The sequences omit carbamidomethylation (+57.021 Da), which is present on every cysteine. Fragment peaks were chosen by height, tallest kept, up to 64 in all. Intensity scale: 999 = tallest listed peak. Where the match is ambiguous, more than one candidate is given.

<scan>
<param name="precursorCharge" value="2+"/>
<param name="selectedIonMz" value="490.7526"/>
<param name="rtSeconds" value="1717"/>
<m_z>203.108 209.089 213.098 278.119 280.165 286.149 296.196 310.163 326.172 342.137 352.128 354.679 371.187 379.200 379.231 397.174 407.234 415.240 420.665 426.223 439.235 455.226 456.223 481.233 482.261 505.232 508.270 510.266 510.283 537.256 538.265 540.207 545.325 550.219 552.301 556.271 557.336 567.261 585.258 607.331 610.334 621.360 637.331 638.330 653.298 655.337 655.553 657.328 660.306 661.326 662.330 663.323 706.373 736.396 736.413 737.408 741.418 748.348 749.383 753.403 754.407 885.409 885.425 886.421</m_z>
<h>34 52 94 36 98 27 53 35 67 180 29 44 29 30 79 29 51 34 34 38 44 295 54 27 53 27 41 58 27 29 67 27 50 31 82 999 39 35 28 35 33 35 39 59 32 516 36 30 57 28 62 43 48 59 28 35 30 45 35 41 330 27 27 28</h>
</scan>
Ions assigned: 213.098 [y2] | 342.137 [y3] | 455.226 [y4] | 556.271 [y5] | 655.337 [y6] | 754.407 [y7] | 326.172 [b3] | 538.265 [y5-18] | 637.331 [y6-18] | 736.396 [y7-18] | 209.089 [b2-18] | 407.234 [b4-18] | 508.270 [b5-18] | 621.360 [b6-18] | 296.196 [internal-PVV]
Best hit: EPVVTLEGH, almost certain
Elemental formula: C43H69N11O15
Calculated monoisotopic mass: 979.4975 Da
Explained intensity: 60%
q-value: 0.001
Organism: Homo sapiens
Peptide ends: one end was not made by the enzyme
Residues whose order the peaks leave open: E1-P2, G8-H9

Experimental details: The sample comes from Homo sapiens. Recorded for this sample: material: esophagogastric junction tissue. Proteolysis: trypsin. What were the spectra measured on? autoflex.